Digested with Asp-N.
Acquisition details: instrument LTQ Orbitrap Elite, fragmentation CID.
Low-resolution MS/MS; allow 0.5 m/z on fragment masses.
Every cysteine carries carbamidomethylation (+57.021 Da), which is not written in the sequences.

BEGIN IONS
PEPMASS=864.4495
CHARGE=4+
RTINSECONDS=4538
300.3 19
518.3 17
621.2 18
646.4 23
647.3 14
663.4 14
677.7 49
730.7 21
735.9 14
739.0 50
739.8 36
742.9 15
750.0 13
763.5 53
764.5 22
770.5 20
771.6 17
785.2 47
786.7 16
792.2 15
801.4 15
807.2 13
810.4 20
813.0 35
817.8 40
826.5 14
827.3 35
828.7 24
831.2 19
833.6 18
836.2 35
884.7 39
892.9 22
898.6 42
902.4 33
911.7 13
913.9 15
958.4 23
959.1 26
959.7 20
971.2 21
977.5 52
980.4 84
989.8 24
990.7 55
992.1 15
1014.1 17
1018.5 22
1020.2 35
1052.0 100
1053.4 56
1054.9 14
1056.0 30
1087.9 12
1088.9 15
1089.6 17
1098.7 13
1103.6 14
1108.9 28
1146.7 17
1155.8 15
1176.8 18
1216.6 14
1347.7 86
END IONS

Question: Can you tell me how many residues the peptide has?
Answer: Its length is 30 residues.

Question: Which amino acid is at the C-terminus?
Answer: Alanine, written A.

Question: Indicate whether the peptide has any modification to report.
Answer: No modification to report.

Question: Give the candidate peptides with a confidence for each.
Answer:
1. DAIVKHVPKDHLWLNPDCGLKTRGWPETTA: near certain

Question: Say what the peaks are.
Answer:
300.3	b3+
518.3	y5+
646.4	b6-H2O+
677.7	b12++
739.0	y13++ or y19+++
763.5	b7+
764.5	b7+ iso1
770.5	b13++ or b20+++
827.3	b14++
902.4	y16++
958.4	y17++
1018.5	y9+
1052.0	y18++
1098.7	b19++
1103.6	b10+
1146.7	y10+
1176.8	y20++
1347.7	b23++

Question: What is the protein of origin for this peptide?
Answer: Probable 5-methyltetrahydropteroyltriglutamate--homocysteine methyltransferase (met26, Q9UT19), residues 718 to 747.

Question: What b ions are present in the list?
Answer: b3, b7, b10, b12, b14, b19 and b23.

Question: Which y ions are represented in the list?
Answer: y5, y9, y10, y16, y17, y18 and y20.